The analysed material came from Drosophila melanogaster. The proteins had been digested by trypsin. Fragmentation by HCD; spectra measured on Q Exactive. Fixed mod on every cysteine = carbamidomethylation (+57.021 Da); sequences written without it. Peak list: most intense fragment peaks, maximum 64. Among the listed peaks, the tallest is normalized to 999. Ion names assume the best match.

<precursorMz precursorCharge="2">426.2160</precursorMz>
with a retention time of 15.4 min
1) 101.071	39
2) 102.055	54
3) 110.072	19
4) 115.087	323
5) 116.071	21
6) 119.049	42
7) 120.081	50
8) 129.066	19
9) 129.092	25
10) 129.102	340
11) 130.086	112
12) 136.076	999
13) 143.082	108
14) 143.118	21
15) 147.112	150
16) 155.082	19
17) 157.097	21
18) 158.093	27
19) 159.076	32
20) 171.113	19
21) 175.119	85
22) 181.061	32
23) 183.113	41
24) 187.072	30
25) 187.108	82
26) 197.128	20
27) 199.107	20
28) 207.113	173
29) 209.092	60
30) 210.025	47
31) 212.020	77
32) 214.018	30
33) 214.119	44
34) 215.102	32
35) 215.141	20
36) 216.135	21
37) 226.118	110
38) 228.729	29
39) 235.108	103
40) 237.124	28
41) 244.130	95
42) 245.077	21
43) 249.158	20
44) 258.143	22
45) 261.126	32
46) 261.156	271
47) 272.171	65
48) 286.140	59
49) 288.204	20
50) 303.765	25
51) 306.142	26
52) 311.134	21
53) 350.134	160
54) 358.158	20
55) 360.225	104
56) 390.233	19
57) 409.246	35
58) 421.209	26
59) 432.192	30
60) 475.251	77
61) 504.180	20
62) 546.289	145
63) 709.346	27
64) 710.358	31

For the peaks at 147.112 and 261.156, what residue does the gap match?
Observed 114.044, residue mass 114.043, matched to asparagine (N).

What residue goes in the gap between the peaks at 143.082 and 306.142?
A difference of 163.060 is observed; it matches tyrosine (Y), residue mass 163.063.

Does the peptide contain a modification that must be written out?
No modification to report.

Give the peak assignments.
115.087 → a2
129.102 → y1-H2O
130.086 → y1-NH3
136.076 → immonium Y
143.082 → b2
147.112 → y1
159.076 → internal AD-CO
187.072 → internal AD
187.108 → internal DV-CO
207.113 → internal AY-CO
214.119 → internal VN
215.102 → internal DV
235.108 → internal AY
244.130 → y2-NH3
261.156 → y2
286.140 → internal ADV
306.142 → b3
350.134 → internal YAD
360.225 → y3
475.251 → y4
546.289 → y5
709.346 → y6

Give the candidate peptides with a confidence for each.
1) AAYADVNK 0.99

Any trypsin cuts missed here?
No missed cleavages.

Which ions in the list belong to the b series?
b2 and b3.

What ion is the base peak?
Peak at m/z 136.076, assigned immonium Y: the immonium ion of tyrosine.